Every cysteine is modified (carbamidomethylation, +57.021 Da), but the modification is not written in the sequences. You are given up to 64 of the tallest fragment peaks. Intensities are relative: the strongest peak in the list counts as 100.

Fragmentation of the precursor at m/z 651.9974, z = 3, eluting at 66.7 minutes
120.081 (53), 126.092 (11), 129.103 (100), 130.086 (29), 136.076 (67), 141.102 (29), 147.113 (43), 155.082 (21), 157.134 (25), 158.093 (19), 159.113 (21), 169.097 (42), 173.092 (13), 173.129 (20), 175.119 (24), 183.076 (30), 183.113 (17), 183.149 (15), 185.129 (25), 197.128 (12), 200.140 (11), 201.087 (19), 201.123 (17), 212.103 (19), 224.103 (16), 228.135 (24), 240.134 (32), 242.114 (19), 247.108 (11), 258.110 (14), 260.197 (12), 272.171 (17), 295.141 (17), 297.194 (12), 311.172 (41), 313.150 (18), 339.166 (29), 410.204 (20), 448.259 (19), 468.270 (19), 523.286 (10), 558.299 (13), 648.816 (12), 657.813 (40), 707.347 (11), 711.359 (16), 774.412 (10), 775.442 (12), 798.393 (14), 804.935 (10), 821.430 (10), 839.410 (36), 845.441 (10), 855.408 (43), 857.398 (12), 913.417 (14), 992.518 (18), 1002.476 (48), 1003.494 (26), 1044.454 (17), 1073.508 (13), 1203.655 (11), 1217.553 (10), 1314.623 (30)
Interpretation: EAGVAIVPGSAFGSGGEGHVR [0.99]
Calculated monoisotopic mass: 1952.9704 Da
Precursor mass error: -0.0 ppm
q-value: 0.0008
Measured neutral mass: 1952.970 Da
Residues the ladder does not order: E1-A2, V4-I6, G9-S10, G15-E17, G18-V20
Peak labels: 120.081 [immonium F]; 158.093 [y_1-NH3]; 173.092 [a_2]; 175.119 [y_1]; 183.076 [b_2-H2O]; 201.087 [b_2]; 224.103 [internal-PGS-H2O]; 228.135 [internal-AGV]; 242.114 [internal-PGS]; 258.110 [b_3]; 313.150 [internal-PGSA]; 339.166 [b_4-H2O]; 410.204 [b_5-H2O]; 468.270 [y_4]; 523.286 [b_6-H2O]; 648.816 [y_14-H2O(2+)]; 657.813 [y_14(2+)]; 707.347 [y_15(2+)]; 711.359 [y_7]; 798.393 [y_8]; 855.408 [y_9]; 1002.476 [y_10]; 1073.508 [y_11]; 1217.553 [y_13]; 1314.623 [y_14]

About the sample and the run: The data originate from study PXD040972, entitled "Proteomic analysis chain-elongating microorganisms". Experimental condition: organism: Clostridium kluyveri-dominated enrichment culture; material: cell pellet; medium: mineral medium. Digestion protease: trypsin. Setup: Q Exactive, HCD.